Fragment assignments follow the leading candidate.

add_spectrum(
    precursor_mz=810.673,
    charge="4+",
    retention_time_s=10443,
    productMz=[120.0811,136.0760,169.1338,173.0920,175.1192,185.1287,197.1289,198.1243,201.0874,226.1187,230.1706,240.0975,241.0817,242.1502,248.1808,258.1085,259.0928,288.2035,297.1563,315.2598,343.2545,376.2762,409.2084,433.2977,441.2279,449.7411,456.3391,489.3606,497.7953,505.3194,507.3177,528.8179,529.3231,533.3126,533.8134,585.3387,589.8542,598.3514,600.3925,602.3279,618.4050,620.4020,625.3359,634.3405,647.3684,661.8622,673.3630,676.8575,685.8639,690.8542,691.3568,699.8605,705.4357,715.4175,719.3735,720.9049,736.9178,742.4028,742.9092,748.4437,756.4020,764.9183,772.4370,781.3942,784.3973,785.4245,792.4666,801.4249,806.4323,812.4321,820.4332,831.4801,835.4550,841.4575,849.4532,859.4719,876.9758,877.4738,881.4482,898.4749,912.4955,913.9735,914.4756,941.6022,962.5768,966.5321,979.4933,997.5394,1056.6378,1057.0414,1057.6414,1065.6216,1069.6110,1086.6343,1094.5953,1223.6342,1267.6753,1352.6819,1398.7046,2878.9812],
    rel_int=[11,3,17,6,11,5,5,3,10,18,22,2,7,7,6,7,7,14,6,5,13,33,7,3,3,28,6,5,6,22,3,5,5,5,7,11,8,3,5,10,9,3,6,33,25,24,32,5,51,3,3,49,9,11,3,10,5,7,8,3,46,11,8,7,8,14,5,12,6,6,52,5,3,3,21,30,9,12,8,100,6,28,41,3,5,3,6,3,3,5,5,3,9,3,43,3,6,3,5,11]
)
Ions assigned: y1 (175.1192), cleaved tag (230.1706), y2 (288.2035), internal PQA (297.1563), a1 (315.2598), b1 (343.2545), y8-NH3++ (441.2279), y8++ (449.7411), b2 (456.3391), b4 (600.3925), y5 (602.3279), y6 (673.3630), b5 (715.4175), b6 (772.4370), y7-NH3 (784.3973), y7 (801.4249), a7 (831.4801), b7-H2O (841.4575), b7 (859.4719), y8-NH3 (881.4482), y8 (898.4749), y9 (997.5394), b9 (1069.6110), y10 (1094.5953), y11 (1223.6342), b11-CH4SO (1267.6753), y12 (1352.6819)
Plausible peptides: {"(tmt)-LLGSDGSPLM(ox)DMLQLAEEPVPQAGQELR": "45%", "(tmt)-LLGSDGSPLMDM(ox)LQLAEEPVPQAGQELR": "45%"}
The peaks do not settle the modification site.
Measured neutral mass: 3238.663 Da

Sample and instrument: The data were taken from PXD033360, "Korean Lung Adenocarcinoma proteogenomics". Material from Homo sapiens was analysed. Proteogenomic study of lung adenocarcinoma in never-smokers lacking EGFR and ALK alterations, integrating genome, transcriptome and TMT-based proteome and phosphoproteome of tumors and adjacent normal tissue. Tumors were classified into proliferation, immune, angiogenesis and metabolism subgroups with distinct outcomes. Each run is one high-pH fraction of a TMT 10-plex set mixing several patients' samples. Sample conditions: material: lung tissue; clinical group: never-smoker lung adenocarcinoma without EGFR or ALK alteration; extract: tryptic peptides, high-pH reversed-phase fraction, global proteome; fraction: 22. The digestion used trypsin. Mass spectrometer: Q Exactive. Fragmentation method: HCD.